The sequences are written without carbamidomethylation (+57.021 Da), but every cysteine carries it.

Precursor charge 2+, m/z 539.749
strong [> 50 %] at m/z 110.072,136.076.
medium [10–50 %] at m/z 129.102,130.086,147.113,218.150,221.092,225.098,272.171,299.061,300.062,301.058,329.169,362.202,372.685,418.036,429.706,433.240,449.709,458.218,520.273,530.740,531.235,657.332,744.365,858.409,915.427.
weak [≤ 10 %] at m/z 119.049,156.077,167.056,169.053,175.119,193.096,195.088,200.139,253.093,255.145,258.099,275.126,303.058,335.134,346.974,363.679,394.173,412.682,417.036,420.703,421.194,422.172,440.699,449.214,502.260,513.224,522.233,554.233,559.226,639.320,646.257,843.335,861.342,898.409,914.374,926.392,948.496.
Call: YGNSHSAGSAK
P(correct): 99%
Not ruled out: n/a
PTMs: none
Elemental formula: C44H67N15O17
Monoisotopic mass: 1077.4839 Da
Matched intensity: 78%
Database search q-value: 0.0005
Precursor neutral mass: 1077.483 Da
Ion assignments: Imm-H at 110.072; y1-H2O at 129.102; y1-NH3 at 130.086; Imm-Y at 136.076; y1 at 147.113; a2 at 193.096; y2-H2O at 200.139; y2 at 218.150; b2 at 221.092; int(SH) at 225.098; y7 2+ at 329.169; b3 at 335.134; y4 at 362.202; y8-H2O 2+ at 363.679; y8 2+ at 372.685; a4 at 394.173; y9-H2O 2+ at 420.703; y9-NH3 2+ at 421.194; b4 at 422.172; y9 2+ at 429.706; y5 at 433.240; y10-H2O 2+ at 449.214; y10-NH3 2+ at 449.709; y10 2+ at 458.218; y6-H2O at 502.260; y6 at 520.273; p-H2O 2+ at 530.740; p-NH3 2+ at 531.235; b5 at 559.226; y7-H2O at 639.320; b6 at 646.257; y7 at 657.332; y8 at 744.365; b9-H2O at 843.335; y9 at 858.409; b9 at 861.342; y10-NH3 at 898.409; b10-H2O at 914.374; y10 at 915.427

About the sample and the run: This one is from Arabidopsis thaliana. Proteolysis: trypsin. Note that the data were acquired on Q Exactive HF with HCD fragmentation.